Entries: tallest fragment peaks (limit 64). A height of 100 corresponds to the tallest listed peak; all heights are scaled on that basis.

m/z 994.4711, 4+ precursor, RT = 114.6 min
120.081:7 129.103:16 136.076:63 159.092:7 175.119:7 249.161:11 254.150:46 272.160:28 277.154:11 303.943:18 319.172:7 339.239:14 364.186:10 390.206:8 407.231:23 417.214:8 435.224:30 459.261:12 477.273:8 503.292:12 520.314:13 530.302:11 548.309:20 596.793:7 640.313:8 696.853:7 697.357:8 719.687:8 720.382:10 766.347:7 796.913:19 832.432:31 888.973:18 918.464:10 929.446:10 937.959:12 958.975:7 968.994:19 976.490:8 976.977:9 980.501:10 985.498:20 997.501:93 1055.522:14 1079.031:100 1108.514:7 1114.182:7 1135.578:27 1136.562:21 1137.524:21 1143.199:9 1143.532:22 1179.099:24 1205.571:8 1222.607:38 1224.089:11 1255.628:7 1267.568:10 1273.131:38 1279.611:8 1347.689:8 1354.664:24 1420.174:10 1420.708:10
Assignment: ASLYLSTNN(deam)GNMYTSSLYGC(cam)LASLLSHHSAQELAGSR (moderate) or ASLYLSTN(deam)NGNMYTSSLYGC(cam)LASLLSHHSAQELAGSR (very low) or ASLYLSTNNGN(deam)MYTSSLYGC(cam)LASLLSHHSAQELAGSR (very low)
Positional isomers that this scan does not fully resolve.
Protein match: Hydroxymethylglutaryl-CoA synthase, mitochondrial (Hmgcs2, P54869)
Interpreted peaks, taking the likeliest candidate:
| m/z | ion |
|---|---|
| 1079.031 | y20++ |
| 997.501 | y19++ |
| 136.076 | imm(Y) |
| 254.150 | b3-H2O |
| 1222.607 | y23++ |
| 1273.131 | y24++ |
| 832.432 | y16++ |
| 435.224 | b4 |
| 272.160 | b3 |
| 1135.578 | y21++ |
| 1354.664 | y25++ |
| 1179.099 | y22++ |
| 407.231 | a4 |
| 1143.532 | y32+++ iso1 |
| 548.309 | b5 |
| 796.913 | y15++ |
| 968.994 | y18++ |
| 888.973 | y17++ |
| 1055.522 | y10 |
| 520.314 | a5 |
| 503.292 | y5 |
| 530.302 | b5-H2O |
| 277.154 | internal LY |
| 249.161 | internal LY-CO |
| 1420.174 | y26++ |
| 918.464 | y9 |
| 1267.568 | b12 |
| 364.186 | internal SLY |
| 1143.199 | y32+++ |
| 390.206 | y4 |
| 640.313 | y12++ |
| 719.687 | y20+++ |
| 417.214 | b4-H2O |
| 1279.611 | y12 |
| 697.357 | y13++ iso1 |
| 477.273 | internal SLYL |
| 175.119 | y1 |
| 696.853 | y13++ |
| 319.172 | y3 |
| 1114.182 | y31+++ |
| 596.793 | y11++ |

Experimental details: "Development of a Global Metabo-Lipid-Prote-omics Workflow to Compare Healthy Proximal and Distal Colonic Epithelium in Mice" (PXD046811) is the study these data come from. In terms of species, the sample is from Mus musculus. Sample details: genotype: wild type; health: healthy. The proteins underwent trypsin digestion. Instrument: Q Exactive HF-X; fragmentation: HCD.